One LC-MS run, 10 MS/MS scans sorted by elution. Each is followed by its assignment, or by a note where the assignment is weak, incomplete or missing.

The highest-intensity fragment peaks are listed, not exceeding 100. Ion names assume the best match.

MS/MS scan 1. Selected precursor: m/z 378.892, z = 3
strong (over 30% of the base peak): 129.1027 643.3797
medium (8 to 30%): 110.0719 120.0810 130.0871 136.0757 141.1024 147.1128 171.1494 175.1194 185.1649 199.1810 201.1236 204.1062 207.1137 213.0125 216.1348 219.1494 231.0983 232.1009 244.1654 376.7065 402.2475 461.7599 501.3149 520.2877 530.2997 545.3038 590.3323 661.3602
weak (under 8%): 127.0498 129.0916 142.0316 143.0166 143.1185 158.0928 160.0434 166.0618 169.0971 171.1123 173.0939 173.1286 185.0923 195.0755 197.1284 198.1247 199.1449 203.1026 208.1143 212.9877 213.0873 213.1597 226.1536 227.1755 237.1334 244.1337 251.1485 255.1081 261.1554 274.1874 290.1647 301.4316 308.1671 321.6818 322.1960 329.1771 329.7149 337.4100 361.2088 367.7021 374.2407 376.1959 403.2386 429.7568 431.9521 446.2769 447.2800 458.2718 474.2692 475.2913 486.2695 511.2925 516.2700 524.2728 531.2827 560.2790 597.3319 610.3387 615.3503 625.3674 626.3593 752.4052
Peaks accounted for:
H immonium	110.07
y1-H2O	129.10
y1-NH3	130.09
y1	147.11
a2	185.16
b2	213.16
y2-H2O	226.15
y2	244.17
y6-H2O²⁺	367.70
y6²⁺	376.71
y8²⁺	461.76
b9-NH3²⁺	486.27
y9²⁺	511.29
y5-H2O	597.33
y5	615.35
y6	752.41
Top candidate: LVGLHQDKPK (firm)

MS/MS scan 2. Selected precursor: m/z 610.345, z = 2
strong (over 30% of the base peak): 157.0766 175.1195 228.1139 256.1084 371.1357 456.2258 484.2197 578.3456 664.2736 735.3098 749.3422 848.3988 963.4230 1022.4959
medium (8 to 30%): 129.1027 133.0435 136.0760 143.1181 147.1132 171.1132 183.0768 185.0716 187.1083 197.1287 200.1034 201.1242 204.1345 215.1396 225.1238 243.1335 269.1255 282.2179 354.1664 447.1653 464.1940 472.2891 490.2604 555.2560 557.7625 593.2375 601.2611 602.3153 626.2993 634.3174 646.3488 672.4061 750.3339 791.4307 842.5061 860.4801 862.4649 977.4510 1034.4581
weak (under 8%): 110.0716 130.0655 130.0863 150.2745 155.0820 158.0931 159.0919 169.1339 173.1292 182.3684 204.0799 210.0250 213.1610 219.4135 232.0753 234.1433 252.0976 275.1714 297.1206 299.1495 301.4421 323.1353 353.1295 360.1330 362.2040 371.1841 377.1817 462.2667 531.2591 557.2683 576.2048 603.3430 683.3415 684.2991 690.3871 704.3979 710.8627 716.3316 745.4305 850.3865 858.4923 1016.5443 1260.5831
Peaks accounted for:
y1-H2O	129.10
y1-NH3	130.09
y1	147.11
y2-NH3	187.11
y2	204.13
y3	275.17
y4	362.20
prec-CH4SO²⁺	578.35
y7	603.34
y8	690.39
b8	858.49
b10	1016.54
Top candidate: RLM(+15.99)LSAAVSAGK (good)
Likely also present: AQC(+57.02)ASTILSDR, charge 2, m/z 611.30; its peaks: y1 175.12, b2 200.10, b3 360.13, y3 377.18, y4 490.26, y6 704.40, y7 791.43, y8 862.46, y9 1022.50

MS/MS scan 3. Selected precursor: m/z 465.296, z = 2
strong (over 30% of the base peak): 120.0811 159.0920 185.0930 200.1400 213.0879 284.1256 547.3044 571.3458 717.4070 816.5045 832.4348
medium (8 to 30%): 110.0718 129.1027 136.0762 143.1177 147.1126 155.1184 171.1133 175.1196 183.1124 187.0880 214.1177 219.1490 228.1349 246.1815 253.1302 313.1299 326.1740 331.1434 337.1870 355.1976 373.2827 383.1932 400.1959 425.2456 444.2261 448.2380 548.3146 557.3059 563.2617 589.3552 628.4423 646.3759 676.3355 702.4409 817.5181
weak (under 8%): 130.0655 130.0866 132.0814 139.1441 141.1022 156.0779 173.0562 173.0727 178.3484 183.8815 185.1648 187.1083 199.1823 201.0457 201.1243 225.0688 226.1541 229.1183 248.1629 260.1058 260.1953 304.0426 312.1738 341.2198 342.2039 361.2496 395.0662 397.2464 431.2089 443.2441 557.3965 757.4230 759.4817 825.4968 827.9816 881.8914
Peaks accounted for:
y1-H2O	129.10
y1-NH3	130.09
a2	143.12
y1	147.11
b2	171.11
y2	260.20
y3	373.28
b5	444.23
b6	557.31
y5	557.40
y6	628.44
y7	759.48
y8	816.50
Top candidate: IGMAAIILK (good)

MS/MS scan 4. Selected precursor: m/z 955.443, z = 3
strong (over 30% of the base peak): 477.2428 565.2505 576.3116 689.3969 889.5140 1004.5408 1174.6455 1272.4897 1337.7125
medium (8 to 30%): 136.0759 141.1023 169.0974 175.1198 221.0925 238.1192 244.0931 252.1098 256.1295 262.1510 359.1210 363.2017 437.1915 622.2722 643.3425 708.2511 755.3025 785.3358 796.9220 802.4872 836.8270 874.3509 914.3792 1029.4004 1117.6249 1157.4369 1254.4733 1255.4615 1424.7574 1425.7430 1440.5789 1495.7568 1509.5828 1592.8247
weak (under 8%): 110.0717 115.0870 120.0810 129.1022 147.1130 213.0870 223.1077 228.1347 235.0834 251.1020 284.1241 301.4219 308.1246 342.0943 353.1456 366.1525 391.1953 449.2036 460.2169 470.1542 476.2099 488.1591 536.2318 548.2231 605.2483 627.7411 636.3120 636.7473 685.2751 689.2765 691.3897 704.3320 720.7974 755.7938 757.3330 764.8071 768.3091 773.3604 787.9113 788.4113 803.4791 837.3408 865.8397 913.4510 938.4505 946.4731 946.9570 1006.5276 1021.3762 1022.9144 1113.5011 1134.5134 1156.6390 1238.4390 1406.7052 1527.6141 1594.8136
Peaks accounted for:
H immonium	110.07
Y immonium	136.08
internal PA-CO	141.10
internal PA	169.10
y1	175.12
internal DP	213.09
internal GY	221.09
internal SY-CO	223.11
b2-NH3	235.08
internal PAS-H2O	238.12
internal DQ	244.09
internal SY	251.10
b2	252.11
internal PAS	256.13
y2	262.15
internal DPA	284.12
internal SYG	308.12
internal DQD	359.12
y3	363.20
b3	366.15
b4	437.19
internal YGLD	449.20
y4-NH3	460.22
y4	477.24
b5-NH3	548.22
b5	565.25
y5	576.31
b6-NH3	605.25
b6	622.27
b11-H2O²⁺	627.74
b11²⁺	636.75
b12²⁺	685.28
y6	689.40
b13²⁺	720.80
b14-H2O²⁺	755.30
b14-NH3²⁺	755.79
b7-NH3	768.31
b7	785.34
y15-H2O²⁺	787.91
y15-NH3²⁺	788.41
y15²⁺	796.92
y7	802.49
b16-NH3²⁺	865.84
b16²⁺	874.35
y8	889.51
b8	914.38
y9	1004.54
b19-H2O²⁺	1022.91
b9	1029.40
y10	1117.62
y11-H2O	1156.64
y11	1174.65
b11-H2O	1254.47
b11-NH3	1255.46
b11	1272.49
y12	1337.71
y13	1424.76
b13	1440.58
b14	1527.61
y15	1592.82
Top candidate: NHNAQGYEDQDPASYGLDSLLVNTSR (firm)

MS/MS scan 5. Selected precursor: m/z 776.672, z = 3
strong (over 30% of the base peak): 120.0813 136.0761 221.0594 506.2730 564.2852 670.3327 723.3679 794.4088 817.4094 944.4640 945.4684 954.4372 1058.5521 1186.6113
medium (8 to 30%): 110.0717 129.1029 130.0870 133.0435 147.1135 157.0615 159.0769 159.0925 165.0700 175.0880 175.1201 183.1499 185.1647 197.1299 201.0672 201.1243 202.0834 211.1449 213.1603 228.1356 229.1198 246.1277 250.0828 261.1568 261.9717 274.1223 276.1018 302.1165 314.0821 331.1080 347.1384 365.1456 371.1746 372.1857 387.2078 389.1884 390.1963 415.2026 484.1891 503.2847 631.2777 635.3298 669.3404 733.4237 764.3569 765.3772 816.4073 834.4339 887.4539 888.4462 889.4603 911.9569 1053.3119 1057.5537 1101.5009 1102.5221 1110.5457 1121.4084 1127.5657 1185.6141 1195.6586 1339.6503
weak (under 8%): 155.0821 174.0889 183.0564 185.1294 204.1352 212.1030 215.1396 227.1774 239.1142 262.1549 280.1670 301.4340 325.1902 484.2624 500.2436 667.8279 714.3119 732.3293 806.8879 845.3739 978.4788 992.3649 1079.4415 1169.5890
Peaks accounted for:
F immonium	120.08
y1-H2O	129.10
y1-NH3	130.09
C(cam) immonium	133.04
Y immonium	136.08
y1	147.11
a2	174.09
b2	202.08
y2	204.14
y3	261.16
internal PGM(+15.99)	302.12
b3-H2O	347.14
b3	365.15
y4-H2O	372.19
y4	390.20
internal PGM(+15.99)I	415.20
y5	503.28
internal PGM(+15.99)ITD	631.28
y7	723.37
y8	794.41
y9	954.44
b10-NH3	1079.44
y10	1101.50
Top candidate: NSYPGM(+15.99)ITDTMFC(+57.02)AGYLEGGK (fair); or NSYPGMITDTM(+15.99)FC(+57.02)AGYLEGGK (speculative)

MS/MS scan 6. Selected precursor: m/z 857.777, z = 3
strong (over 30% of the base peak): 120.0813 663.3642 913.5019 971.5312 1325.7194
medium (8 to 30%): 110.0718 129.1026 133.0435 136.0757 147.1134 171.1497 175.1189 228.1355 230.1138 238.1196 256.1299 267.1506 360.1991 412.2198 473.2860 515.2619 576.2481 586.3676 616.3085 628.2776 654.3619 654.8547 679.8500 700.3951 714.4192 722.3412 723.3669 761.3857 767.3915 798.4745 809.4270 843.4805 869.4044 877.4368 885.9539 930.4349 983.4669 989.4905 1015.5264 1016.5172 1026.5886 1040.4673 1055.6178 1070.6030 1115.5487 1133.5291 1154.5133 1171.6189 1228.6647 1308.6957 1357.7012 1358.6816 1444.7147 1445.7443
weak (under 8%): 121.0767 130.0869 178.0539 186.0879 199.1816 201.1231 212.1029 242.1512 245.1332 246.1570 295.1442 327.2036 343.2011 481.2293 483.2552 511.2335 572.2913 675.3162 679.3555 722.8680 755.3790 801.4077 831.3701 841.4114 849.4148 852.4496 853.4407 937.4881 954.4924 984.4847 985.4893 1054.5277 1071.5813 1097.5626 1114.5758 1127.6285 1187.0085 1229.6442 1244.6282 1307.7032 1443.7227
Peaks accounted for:
C(cam) immonium	133.04
y1	175.12
internal PGT-H2O	238.12
y2	246.16
internal PGT	256.13
internal SGVV	343.20
y3	360.20
y4	473.29
internal PGTVQ	483.26
b6	576.25
y5	586.37
y12-H2O²⁺	654.36
y12-NH3²⁺	654.85
y12²⁺	663.36
b7	675.32
y6	714.42
b9-H2O	831.37
y7	843.48
b10-H2O	930.43
y8-NH3	954.49
y8	971.53
y9	1070.60
b12	1133.53
y11	1228.66
y12-H2O	1307.70
y12-NH3	1308.70
y12	1325.72
Top candidate: TAC(+57.02)SGVVSSVQGLPGTVQEQLLNAR (firm)

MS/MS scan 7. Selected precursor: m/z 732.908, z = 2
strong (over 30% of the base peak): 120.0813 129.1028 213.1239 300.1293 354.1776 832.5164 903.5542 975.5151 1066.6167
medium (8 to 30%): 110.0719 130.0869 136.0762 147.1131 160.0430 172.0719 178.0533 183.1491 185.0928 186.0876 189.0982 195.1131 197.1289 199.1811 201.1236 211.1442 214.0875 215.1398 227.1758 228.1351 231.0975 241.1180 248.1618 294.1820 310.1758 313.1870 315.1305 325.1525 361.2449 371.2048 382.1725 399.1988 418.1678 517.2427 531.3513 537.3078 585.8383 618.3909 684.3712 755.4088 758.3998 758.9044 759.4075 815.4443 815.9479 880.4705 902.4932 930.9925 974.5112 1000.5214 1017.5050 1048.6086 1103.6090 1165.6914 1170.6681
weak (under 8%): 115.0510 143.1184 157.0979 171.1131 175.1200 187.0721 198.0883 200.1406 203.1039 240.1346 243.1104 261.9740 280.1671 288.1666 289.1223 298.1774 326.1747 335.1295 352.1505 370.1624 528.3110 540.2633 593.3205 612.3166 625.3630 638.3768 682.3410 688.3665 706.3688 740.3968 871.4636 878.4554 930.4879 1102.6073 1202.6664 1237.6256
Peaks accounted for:
b2	115.05
y1-H2O	129.10
y1-NH3	130.09
Y immonium	136.08
y1	147.11
b3	172.07
internal GGQ	243.11
y2	248.16
b4	300.13
y3	361.24
a5	371.20
b5-NH3	382.17
b5	399.20
y5	531.35
y12-H2O²⁺	638.38
y8	832.52
y9	903.55
y10-H2O	1048.61
y10	1066.62
y11	1165.69
Top candidate: GGGQVYATLSGLLTK (firm)

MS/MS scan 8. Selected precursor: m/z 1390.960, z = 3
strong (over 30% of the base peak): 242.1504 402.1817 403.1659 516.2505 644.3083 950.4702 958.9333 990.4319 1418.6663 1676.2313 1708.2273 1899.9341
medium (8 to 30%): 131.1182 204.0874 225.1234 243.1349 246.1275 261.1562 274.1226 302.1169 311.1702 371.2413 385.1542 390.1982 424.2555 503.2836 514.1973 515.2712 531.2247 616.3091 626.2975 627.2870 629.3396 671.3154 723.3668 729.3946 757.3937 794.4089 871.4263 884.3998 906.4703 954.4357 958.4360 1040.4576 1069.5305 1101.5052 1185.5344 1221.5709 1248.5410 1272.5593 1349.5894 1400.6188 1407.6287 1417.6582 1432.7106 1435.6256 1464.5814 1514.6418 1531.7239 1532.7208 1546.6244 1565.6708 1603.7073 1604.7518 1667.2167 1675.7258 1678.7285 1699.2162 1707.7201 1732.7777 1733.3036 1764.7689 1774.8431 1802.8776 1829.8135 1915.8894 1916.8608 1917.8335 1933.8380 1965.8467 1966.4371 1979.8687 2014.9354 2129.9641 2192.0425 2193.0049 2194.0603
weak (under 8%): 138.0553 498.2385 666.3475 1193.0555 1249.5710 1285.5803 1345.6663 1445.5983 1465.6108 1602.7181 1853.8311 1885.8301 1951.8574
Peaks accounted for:
b2-NH3	225.12
b2	242.15
y3	261.16
internal PGM(+15.99)	302.12
b3-NH3	385.15
y4	390.20
b3	402.18
internal C(+57.02)LE	403.17
b4-NH3	498.24
y5	503.28
b4	515.27
internal C(+57.02)LEI	516.25
internal QC(+57.02)LE	531.22
a5	616.31
b5-H2O	626.30
b5-NH3	627.29
b5	644.31
y6	666.35
y7	723.37
a6	729.39
b6	757.39
y8	794.41
y9	954.44
y18-CH4SO²⁺	958.44
y18-CH4SO²⁺+i	958.93
y18²⁺	990.43
y10	1101.51
y11	1248.54
y12	1349.59
y13-CH4SO	1400.62
y14	1565.67
y30-NH3²⁺	1699.22
y18	1979.87
Top candidate: LQC(+57.02)LEIPILSDRDC(+57.02)NNSYPGM(+15.99)ITDTM(+15.99)FC(+57.02)AGYLEGGK (firm)

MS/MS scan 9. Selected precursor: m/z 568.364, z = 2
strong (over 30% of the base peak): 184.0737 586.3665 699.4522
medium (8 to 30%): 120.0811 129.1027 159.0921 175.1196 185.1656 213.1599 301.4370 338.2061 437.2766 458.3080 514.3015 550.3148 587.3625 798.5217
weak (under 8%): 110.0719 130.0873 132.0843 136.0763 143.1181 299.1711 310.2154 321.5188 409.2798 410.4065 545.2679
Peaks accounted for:
y1	175.12
internal LV-CO	185.17
internal LV	213.16
internal LQG	299.17
a3	310.22
b3	338.21
a4	409.28
b4	437.28
y4	458.31
y5	586.37
y6	699.45
y7	798.52
Top candidate: (-17.03)-QILVLQGLIR (firm)

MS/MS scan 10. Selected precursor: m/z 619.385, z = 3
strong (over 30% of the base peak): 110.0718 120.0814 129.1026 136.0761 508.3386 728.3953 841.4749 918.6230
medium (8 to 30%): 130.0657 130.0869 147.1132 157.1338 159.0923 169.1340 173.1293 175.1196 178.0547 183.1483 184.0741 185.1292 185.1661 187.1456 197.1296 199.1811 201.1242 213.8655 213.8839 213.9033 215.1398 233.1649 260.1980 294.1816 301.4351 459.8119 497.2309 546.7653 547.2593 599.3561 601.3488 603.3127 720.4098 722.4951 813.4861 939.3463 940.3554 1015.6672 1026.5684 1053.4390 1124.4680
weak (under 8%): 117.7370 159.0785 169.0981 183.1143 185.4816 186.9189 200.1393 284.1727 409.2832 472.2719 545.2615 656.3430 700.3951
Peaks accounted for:
H immonium	110.07
y1-H2O	129.10
y1-NH3	130.09
y1	147.11
y2	260.20
internal PPV	294.18
internal PVLV	409.28
y8²⁺	459.81
y9²⁺	508.34
b5	599.36
y6	722.50
b6	728.40
a7	813.49
b7	841.47
y8	918.62
y9	1015.67
Top candidate: RVTLEELPPVLVLHLK (good)

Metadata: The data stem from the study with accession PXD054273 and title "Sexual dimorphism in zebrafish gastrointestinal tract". Species of origin: Danio rerio. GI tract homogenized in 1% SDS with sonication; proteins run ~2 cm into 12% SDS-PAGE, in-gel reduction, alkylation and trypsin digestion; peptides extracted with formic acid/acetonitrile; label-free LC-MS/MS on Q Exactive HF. Experimental condition: material: gastrointestinal tract. Proteins were subjected to digestion with trypsin. Fragmentation was carried out by HCD, with Q Exactive HF as the instrument.